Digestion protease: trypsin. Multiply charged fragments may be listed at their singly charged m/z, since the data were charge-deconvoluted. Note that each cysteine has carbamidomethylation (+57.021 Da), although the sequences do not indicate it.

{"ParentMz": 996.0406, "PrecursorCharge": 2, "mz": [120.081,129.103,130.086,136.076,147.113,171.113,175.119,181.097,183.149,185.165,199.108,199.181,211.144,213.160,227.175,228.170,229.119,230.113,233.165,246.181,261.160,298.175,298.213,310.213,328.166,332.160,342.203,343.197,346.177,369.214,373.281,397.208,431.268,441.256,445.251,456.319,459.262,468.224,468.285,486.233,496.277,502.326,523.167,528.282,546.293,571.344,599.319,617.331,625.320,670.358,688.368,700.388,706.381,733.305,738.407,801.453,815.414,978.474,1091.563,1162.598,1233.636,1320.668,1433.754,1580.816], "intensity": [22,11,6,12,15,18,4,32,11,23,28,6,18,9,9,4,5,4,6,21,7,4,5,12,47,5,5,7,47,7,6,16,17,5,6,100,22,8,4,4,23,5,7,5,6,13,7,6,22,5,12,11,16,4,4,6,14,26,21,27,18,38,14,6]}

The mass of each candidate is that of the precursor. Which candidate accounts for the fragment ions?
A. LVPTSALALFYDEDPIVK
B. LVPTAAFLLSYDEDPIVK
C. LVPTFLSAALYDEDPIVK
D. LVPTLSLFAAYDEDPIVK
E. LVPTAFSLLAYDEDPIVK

Option C.

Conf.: near certain
Annotation: 147.113 = y1; 246.181 = y2; 456.319 = y4; 571.344 = y5; 700.388 = y6; 815.414 = y7; 978.474 = y8; 1091.563 = y9; 1162.598 = y10; 1233.636 = y11; 1320.668 = y12; 1433.754 = y13; 1580.816 = y14; 213.160 = b2; 310.213 = b3; 129.103 = y1-H2O; 130.086 = y1-NH3; 228.170 = y2-H2O; 185.165 = a2; 171.113 = int(PT-CO); 181.097 = int(PT-H2O); 183.149 = int(PI-CO); 199.108 = int(PT); 211.144 = int(PI); 230.113 = int(SAA); 233.165 = int(FL-CO); 261.160 = int(FL); 298.175 = int(VPT); 328.166 = int(PTF-H2O); 343.197 = int(LSAA); 346.177 = int(PTF); 459.262 = int(PTFL); 523.167 = int(YDED); 546.293 = int(PTFLS); 617.331 = int(PTFLSA); 120.081 = immonium F; 136.076 = immonium Y